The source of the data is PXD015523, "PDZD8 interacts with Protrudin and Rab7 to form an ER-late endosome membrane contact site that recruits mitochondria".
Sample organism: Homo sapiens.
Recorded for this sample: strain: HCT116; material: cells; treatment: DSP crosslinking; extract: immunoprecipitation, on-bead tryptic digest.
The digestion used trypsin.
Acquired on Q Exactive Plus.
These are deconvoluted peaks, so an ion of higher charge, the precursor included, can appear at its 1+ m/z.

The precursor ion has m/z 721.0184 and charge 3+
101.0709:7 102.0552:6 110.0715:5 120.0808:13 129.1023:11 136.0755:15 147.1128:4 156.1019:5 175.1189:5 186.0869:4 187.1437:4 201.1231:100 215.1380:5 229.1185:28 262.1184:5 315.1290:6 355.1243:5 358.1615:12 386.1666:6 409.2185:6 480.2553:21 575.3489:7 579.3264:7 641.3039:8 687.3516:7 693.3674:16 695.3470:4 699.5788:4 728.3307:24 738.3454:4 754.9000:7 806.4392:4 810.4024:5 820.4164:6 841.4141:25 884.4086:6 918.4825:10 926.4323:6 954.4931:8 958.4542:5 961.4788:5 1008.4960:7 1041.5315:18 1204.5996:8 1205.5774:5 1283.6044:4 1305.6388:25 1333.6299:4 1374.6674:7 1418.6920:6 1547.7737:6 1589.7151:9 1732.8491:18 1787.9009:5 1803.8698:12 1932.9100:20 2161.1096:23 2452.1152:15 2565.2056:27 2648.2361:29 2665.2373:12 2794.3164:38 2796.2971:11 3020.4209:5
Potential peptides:
1. DIEANAEITYSIISGNEHGK (confidence 0.99)
Modified residues: none | Elemental formula: C92H145N25O35 | Precursor error: -0.1 ppm | Share of listed intensity explained: 51% | Bonds covered: 12 of 19 | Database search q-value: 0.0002 | From protein: Protocadherin Fat 1 (FAT1, Q14517) | Observed mass: 2160.033 Da | Order taken from the database: D1-I2, N5-A6, E7-I8, G15-G19
Identified fragments: 147.11 is y(1) +K, 641.30 is y(6), 728.33 is y(7) +S, 841.41 is y(8) +I, 954.49 is y(9) +I, 1041.53 is y(10) +S, 1204.60 is y(11) +Y, 1305.64 is y(12) +T, 1547.77 is y(14) +EI, 1732.85 is y(16) +NA, 1803.87 is y(17) +A, 1932.91 is y(18) +E, 229.12 is b(2) +DI, 358.16 is b(3) +E, 129.10 is y(1)-H2O, 958.45 is y(18)-NH3 2+, 201.12 is a(2), 186.09 is internal AN, 187.14 is internal IT-CO, 215.14 is internal IT, 315.13 is internal EAN, 386.17 is internal EANA, 102.06 is imm E, 110.07 is imm H, 136.08 is imm Y